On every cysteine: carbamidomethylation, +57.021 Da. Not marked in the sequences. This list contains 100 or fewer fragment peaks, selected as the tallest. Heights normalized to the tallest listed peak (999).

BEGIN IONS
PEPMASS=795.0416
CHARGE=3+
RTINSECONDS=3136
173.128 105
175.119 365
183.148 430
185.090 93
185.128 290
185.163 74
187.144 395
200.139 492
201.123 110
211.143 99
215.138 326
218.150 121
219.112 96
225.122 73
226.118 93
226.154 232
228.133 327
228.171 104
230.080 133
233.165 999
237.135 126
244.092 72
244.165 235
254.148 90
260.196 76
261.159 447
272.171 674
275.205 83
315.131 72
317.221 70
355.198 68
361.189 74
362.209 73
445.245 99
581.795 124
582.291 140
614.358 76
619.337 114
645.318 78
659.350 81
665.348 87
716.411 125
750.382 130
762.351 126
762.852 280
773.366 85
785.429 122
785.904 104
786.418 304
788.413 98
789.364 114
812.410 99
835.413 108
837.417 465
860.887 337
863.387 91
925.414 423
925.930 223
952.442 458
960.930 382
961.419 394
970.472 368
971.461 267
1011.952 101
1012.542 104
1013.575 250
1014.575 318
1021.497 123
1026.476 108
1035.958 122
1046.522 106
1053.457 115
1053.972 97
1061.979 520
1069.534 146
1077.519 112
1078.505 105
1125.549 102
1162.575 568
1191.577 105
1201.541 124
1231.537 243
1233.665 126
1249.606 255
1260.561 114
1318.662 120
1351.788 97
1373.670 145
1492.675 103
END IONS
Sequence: FLTTAENNGGESPLDSMTNEKK (prob. 99%)
Chemical formula: C99H159N27O39S
Monoisotopic mass: 2382.1009 Da
Error: +0.9 ppm
Matched intensity: 35%
Cleavages seen: 13 of 21
Source protein: Uncharacterized protein (A0A7M7GDK8)
Organism: Nasonia vitripennis
Precursor neutral mass: 2382.103 Da
Residues the ladder does not order: F1-L2, G9-E11, P13-L14, T18-E20
Fragment annotation:
233.165 a2
244.092 GGE internal
261.159 b2
275.205 y2
315.131 AEN internal
362.209 b3
445.245 b4-H2O
581.795 y10++
582.291 y10++ isotope
619.337 y5
645.318 b6-H2O
750.382 y6
789.364 p-NH3+++
837.417 y7
860.887 y16++
925.414 y17++
952.442 y8
960.930 y18++
1053.457 y20-NH3++
1061.979 y20++
1162.575 y10
1249.606 y11
1492.675 y14

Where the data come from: Origin (species): Nasonia vitripennis. Protein cleavage by trypsin. Source instrument: Q Exactive HF.